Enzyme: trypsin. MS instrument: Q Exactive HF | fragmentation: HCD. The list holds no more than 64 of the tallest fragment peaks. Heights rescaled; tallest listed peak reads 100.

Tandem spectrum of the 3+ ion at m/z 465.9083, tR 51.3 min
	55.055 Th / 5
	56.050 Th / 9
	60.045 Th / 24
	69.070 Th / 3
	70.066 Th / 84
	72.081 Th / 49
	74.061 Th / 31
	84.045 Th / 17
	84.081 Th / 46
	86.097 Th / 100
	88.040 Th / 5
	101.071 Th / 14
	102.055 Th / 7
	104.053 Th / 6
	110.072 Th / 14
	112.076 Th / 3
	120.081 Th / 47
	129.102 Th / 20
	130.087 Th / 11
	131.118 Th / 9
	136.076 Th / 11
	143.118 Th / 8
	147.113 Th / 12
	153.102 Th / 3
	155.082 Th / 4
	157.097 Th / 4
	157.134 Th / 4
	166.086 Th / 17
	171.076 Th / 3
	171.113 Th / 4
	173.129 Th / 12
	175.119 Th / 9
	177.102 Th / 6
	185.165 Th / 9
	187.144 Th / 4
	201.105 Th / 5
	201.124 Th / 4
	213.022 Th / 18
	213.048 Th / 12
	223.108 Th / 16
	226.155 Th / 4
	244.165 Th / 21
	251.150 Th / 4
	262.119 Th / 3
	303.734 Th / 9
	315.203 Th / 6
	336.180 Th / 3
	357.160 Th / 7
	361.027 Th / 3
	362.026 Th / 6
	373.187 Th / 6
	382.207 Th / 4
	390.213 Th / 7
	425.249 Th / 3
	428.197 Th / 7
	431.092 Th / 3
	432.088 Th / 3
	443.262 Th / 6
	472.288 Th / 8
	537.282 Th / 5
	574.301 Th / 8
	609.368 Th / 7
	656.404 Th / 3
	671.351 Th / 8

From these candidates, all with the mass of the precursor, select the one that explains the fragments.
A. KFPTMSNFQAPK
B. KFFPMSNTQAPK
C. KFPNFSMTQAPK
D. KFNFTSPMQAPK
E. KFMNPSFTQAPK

D, i.e. KFNFTSPMQAPK. Count of matched b and y ions: 5 for A, 5 for B, 5 for C, 10 for D and 5 for E.

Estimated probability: 99%
Fragment assignments:
- 60.05: S immonium
- 70.07: P immonium
- 74.06: y1++
- 84.05: Q-NH3 immonium
- 84.08: K-NH3 immonium
- 101.07: Q immonium
- 104.05: M immonium
- 120.08: F immonium
- 129.10: y1-H2O
- 130.09: y1-NH3
- 147.11: y1
- 226.16: y2-H2O
- 244.17: y2
- 315.20: y3
- 336.18: y6++
- 357.16: int. PMQ
- 373.19: b3-NH3
- 390.21: b3
- 425.25: y4-H2O
- 428.20: int. PMQA
- 443.26: y4
- 537.28: b4
- 574.30: y5
- 671.35: y6